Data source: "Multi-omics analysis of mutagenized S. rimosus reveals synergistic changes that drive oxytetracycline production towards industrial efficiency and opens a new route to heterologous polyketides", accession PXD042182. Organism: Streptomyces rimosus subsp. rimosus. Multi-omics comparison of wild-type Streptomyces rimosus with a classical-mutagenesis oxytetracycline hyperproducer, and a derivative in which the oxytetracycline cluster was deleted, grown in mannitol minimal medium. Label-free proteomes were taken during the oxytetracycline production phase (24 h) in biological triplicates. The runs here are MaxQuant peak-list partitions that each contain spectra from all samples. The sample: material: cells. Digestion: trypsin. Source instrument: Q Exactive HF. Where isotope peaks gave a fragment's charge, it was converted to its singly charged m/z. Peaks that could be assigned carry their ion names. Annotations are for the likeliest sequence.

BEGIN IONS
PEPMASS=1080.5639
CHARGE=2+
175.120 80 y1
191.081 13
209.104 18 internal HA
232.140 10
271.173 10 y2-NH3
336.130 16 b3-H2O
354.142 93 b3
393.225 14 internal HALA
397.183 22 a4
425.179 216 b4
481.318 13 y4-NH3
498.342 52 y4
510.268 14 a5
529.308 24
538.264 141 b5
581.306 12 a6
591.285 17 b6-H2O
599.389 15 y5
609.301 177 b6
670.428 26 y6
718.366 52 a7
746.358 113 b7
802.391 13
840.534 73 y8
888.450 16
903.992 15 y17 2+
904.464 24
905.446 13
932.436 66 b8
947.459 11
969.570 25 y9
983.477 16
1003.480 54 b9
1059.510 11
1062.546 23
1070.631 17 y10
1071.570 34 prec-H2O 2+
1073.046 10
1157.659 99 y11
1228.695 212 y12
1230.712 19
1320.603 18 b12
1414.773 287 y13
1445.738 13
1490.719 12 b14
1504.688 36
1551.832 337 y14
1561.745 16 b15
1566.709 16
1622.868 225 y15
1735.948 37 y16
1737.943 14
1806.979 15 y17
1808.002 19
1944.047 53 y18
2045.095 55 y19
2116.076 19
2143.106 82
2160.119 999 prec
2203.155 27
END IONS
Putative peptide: DTHALAHWASTEGLATPLLR
Confidence: almost certain
Other candidates: none
Modified residues: none | Formula: C96H150N28O29 | Residues whose order the peaks leave open: G13-L14, P17-L19